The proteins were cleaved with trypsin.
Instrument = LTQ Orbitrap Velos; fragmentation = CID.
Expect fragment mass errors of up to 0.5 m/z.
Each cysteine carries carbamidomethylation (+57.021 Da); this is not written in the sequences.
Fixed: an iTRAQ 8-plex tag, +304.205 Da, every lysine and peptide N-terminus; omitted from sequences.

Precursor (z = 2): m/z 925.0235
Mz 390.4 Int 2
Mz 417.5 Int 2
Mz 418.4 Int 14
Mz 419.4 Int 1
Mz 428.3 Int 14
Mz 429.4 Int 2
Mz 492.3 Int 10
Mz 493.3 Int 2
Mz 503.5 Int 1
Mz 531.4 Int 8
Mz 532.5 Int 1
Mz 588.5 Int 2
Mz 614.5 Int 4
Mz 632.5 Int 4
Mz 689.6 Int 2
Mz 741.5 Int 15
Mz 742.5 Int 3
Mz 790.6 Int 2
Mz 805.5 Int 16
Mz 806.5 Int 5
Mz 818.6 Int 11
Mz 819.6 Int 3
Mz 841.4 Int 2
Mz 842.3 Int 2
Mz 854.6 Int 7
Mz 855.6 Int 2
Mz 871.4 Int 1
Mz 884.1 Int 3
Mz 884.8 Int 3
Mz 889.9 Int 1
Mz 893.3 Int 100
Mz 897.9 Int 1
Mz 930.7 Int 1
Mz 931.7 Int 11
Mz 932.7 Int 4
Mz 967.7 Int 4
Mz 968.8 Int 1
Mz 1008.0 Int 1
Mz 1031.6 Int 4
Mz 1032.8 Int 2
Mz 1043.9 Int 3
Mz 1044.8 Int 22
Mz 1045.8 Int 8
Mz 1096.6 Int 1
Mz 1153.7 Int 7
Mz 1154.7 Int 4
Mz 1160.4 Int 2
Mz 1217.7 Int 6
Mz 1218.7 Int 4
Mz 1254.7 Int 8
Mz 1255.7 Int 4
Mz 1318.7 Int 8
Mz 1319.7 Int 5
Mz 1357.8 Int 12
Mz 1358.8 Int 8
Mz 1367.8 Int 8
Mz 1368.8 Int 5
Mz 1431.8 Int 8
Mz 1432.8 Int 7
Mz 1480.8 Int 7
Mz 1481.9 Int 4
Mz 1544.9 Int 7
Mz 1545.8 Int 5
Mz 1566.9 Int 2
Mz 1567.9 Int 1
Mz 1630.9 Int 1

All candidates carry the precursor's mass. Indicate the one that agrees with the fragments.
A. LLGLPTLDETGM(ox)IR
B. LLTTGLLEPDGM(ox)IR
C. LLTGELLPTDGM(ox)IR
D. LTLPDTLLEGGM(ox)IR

The answer is C, LLTGELLPTDGM(ox)IR. Totals of matched b and y ions: 8 for A, 10 for B, 15 for C and 7 for D.

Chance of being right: 0.99
Fragment assignments:
  1044.8 b7+
  805.5 y7+
  418.4 b1+
  1357.8 b10+
  818.6 b5+
  931.7 b6+
  492.3 y4+
  1431.8 y13+
  1318.7 y12+
  531.4 b2+
  1045.8 b7+ 13C
  1358.8 b10+ 13C
  1432.8 y13+ 13C
  1544.9 b12-NH3+
  1217.7 y11+
  806.5 y7+ 13C
  1319.7 y12+ 13C
  1545.8 b12-NH3+ 13C
  932.7 b6+ 13C
  614.5 b3-H2O+
  1031.6 y9+
  1218.7 y11+ 13C
  632.5 b3+
  819.6 b5+ 13C
  390.4 a1+
  689.6 b4+
  1032.8 y9+ 13C
  493.3 y4+ 13C
  419.4 b1+ 13C
  532.5 b2+ 13C
  503.5 a2+